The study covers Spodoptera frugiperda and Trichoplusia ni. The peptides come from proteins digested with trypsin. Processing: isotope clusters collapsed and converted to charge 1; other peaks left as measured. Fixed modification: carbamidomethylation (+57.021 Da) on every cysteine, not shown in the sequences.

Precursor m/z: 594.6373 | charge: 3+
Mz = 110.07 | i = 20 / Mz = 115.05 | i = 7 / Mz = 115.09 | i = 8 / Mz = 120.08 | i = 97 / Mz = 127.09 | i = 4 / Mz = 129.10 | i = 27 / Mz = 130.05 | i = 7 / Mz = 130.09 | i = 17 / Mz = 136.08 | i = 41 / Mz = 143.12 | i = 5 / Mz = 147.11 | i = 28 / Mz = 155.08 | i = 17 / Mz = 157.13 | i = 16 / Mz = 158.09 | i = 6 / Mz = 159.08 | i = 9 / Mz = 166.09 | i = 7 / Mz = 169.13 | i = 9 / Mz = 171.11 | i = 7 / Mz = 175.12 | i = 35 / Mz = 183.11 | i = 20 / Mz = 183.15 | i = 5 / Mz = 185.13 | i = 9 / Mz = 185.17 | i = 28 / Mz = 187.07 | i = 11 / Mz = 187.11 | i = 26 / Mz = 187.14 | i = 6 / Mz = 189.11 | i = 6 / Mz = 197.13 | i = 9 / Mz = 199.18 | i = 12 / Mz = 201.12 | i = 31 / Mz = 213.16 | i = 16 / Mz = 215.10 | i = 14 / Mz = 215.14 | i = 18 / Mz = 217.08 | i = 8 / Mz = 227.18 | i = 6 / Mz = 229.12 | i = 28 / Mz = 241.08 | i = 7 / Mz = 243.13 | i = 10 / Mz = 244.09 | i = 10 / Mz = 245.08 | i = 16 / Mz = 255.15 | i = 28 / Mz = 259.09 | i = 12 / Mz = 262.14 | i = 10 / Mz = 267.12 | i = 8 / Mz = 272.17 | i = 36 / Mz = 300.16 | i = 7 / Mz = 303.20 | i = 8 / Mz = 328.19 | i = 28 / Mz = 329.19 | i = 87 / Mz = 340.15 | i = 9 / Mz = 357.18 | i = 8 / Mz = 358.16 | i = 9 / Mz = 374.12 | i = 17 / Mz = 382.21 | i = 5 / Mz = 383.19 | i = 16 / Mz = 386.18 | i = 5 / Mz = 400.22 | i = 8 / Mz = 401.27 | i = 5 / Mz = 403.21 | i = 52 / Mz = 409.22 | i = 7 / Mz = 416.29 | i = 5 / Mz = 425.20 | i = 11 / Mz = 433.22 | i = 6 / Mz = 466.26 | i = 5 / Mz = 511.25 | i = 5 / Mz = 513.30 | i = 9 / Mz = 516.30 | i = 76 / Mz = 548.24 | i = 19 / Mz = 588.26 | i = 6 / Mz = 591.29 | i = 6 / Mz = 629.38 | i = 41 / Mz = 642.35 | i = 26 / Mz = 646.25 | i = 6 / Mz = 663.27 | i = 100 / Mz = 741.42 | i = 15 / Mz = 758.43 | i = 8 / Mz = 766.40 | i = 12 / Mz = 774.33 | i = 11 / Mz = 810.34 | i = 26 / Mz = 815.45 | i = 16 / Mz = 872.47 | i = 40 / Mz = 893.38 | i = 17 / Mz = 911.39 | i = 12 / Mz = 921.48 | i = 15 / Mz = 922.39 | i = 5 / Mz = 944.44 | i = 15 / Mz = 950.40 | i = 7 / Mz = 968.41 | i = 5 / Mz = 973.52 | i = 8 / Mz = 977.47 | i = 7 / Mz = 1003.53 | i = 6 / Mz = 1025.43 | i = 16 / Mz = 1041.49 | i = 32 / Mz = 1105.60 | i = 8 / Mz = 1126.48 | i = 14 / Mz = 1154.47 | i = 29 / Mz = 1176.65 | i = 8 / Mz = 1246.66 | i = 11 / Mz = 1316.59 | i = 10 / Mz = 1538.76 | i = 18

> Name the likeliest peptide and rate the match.
KGVDIEVPGLDAYYDK (99%)

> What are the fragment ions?
129.10 is y1-H2O, 130.09 is y1-NH3, 136.08 is imm Y, 147.11 is y1, 262.14 is y2, 382.21 is b4-H2O, 383.19 is b4-NH3, 400.22 is b4, 425.20 is y3, 513.30 is b5, 588.26 is y4, 642.35 is b6, 741.42 is b7, 774.33 is y6, 944.44 is y8, 1041.49 is y9, 1105.60 is b11-H2O